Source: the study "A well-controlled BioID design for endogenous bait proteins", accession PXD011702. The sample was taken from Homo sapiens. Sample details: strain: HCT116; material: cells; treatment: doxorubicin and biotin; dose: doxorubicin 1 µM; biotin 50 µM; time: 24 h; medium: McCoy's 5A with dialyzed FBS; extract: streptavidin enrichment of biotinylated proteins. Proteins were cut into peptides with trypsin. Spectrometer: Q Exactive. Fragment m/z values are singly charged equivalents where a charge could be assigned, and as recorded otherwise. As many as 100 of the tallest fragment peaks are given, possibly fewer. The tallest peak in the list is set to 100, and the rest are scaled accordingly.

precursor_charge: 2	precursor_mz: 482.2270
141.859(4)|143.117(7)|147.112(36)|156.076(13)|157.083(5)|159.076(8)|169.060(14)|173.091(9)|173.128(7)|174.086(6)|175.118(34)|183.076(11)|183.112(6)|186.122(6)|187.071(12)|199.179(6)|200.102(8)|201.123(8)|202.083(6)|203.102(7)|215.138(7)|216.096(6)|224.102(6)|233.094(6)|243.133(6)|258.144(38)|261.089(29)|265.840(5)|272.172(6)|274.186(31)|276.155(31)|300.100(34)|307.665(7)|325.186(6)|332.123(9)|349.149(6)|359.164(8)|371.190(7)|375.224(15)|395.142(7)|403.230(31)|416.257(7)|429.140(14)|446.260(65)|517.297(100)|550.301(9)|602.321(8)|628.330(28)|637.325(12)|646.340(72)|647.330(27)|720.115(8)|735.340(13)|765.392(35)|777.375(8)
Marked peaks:
- y1, 147.112
- y2, 276.155
- y3, 375.224
- y4, 446.260
- y5, 517.297
- y6, 646.340
- y7, 777.375
- b2, 187.071
- y2-H2O, 258.144
- y6-H2O, 628.330
- b2-H2O, 169.060
- b3-H2O, 300.100
- b4-H2O, 429.140
- a2, 159.076
- internal ME-CO, 233.094
- internal ME, 261.089
- internal EAAV, 371.190
Best hit: EGMEAAVEK
Estimated probability: 0.99
Not ruled out: none in contention
PTMs: none | Elemental formula: C39H66N10O16S | Error: +1.6 ppm | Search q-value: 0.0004 | Order not shown by the fragments: E1-G2